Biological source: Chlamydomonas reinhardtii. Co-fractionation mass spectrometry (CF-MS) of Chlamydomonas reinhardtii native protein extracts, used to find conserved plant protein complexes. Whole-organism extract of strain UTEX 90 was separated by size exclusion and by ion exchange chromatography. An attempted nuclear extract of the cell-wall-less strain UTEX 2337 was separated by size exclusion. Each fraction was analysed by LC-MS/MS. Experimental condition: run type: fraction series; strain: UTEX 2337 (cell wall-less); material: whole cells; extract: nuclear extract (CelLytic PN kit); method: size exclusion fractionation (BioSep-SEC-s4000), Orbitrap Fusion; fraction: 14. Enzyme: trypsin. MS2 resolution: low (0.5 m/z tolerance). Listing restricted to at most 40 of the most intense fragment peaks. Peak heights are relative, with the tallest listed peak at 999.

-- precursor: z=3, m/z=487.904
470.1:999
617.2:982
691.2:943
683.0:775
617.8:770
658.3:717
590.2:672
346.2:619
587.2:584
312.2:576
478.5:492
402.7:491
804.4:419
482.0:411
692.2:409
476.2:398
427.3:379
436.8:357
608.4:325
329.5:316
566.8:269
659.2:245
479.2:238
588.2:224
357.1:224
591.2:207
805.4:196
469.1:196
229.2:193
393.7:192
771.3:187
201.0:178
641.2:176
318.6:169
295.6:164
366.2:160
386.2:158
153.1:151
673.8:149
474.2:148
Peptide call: PMMNIALTYDHR (very strong)
Modified residues: none; Elemental formula: C63H100N18O18S2; Monoisotopic mass: 1460.6904 Da; Matched intensity: 72%; Protein: dihydrolipoyllysine-residue succinyltransferase (CHLRE_07g343700v5, A8ITS8); Position in protein: 411-422; Protein's organism: Chlamydomonas reinhardtii; Order not fixed by the main ion series: M3-N4, H11-R12
Peak assignments:
201.0	a2
229.2	b2
295.6	y4(2+)
312.2	y2
329.5	b6(2+)
346.2	y5(2+)
386.2	b7(2+)
393.7	y6-18(2+)
402.7	y6(2+)
427.3	y3
436.8	b8(2+)
474.2	b4
482.0	p-18(3+)
566.8	b10-18(2+)
587.2	b5
588.2	b5 isotope
590.2	y4
591.2	y4 isotope
617.2	y10(2+)
658.3	b6
659.2	b6 isotope
673.8	y11-18(2+)
683.0	y11(2+)
691.2	y5
692.2	y5 isotope
771.3	b7
804.4	y6
805.4	y6 isotope